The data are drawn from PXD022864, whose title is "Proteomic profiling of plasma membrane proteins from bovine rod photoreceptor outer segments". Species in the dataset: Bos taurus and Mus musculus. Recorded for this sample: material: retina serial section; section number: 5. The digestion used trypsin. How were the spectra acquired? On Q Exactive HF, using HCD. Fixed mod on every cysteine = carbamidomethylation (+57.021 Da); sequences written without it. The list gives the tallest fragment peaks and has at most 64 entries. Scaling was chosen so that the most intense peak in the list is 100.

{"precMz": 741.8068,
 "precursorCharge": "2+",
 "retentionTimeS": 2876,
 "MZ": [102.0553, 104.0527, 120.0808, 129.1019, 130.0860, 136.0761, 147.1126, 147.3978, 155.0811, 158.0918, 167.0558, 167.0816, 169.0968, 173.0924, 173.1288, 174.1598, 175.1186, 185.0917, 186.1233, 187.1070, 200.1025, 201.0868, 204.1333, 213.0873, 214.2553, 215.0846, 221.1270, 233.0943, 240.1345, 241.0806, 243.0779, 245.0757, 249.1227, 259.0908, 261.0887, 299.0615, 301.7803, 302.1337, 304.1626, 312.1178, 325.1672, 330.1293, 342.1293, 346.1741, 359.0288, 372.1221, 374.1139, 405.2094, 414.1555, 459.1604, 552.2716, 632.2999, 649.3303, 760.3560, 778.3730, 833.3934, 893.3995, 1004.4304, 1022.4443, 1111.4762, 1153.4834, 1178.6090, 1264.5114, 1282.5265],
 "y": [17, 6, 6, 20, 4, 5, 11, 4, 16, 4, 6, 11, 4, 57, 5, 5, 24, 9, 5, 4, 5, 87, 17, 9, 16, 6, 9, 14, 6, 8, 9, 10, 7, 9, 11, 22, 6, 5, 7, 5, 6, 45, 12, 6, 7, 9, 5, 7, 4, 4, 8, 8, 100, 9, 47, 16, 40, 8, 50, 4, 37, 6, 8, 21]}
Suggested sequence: AEEMEDEPFTER
How sure: 0.99
Could also be: none in contention
PTMs: none | Share of listed intensity explained: 73% | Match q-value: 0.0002 | Source protein: Thyroid hormone receptor-associated protein 3 (Thrap3, Q569Z6) | Species: Mus musculus | Precursor neutral mass: 1481.599 Da
Peaks accounted for:
ion	m/z
imm. E	102.0553
imm. M	104.0527
imm. F	120.0808
y1-NH3+	158.0918
a2+	173.0924
y1+	175.1186
b2+	201.0868
internal FT-CO	221.1270
internal EM-CO	233.0943
internal EE-H2O	241.0806
internal EM-H2O	243.0779
internal ED	245.0757
internal FT	249.1227
internal EE	259.0908
internal EM	261.0887
a3+	302.1337
y2+	304.1626
b3-H2O+	312.1178
b3+	330.1293
internal DEP	342.1293
internal PFT	346.1741
y3+	405.2094
y5-NH3+	632.2999
y5+	649.3303
y6-H2O+	760.3560
y6+	778.3730
y7+	893.3995
y8-H2O+	1004.4304
y8+	1022.4443
y9+	1153.4834
y10-H2O+	1264.5114
y10+	1282.5265